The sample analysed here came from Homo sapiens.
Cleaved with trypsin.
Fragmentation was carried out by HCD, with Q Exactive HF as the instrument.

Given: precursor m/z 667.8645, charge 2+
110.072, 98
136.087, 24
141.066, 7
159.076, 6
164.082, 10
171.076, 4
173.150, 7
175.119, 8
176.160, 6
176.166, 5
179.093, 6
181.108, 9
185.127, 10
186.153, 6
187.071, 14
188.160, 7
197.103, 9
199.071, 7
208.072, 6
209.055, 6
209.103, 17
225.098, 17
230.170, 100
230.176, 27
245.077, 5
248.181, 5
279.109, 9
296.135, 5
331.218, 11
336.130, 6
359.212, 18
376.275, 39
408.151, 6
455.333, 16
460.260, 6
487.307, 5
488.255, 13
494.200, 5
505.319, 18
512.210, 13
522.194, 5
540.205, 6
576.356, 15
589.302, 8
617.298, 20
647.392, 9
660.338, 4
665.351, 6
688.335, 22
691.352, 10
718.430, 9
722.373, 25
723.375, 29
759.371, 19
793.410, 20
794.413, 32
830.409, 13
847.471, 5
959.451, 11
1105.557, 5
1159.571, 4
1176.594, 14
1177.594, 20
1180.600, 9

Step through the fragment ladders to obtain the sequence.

Precursor at m/z 667.8645 and 2+, hence neutral mass 1333.714 Da.

Stepping through the y ions from the C-terminus, beginning from water plus a proton (19.018):
y1 376.275: +357.257 = K(+229.16)
y2 505.319: +129.044 = E
y3 576.356: +71.037 = A
y4 647.392: +71.036 = A
y5 718.430: +71.038 = A
y6 847.471: +129.041 = E
From the end of the y ladder to the whole peptide (MH+): 487.25 = maybe E + E, after taking off the terminal +229.16

b series | from N-terminus | start H+ (1.007):
b1 359.212: +358.205 = E with the terminal +229.16
b2 488.255: +129.043 = E
b3 617.298: +129.043 = E
b4 688.335: +71.037 = A
b5 759.371: +71.036 = A
b6 830.409: +71.038 = A
b7 959.451: +129.042 = E
MH+ - H2O - last b ion: 357.26 = K(+229.16)

Matched to [+229.1629]-EEEAAAEK[+229.1629], 1333.713 Da calc.

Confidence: near certain
Peaks accounted for:
230.170  intact tag
331.218  a1
359.212  b1
376.275  y1
460.260  a2
487.307  y2-H2O
488.255  b2
505.319  y2
576.356  y3
589.302  a3
617.298  b3
647.392  y4
660.338  a4
688.335  b4
718.430  y5
759.371  b5
830.409  b6
847.471  y6
959.451  b7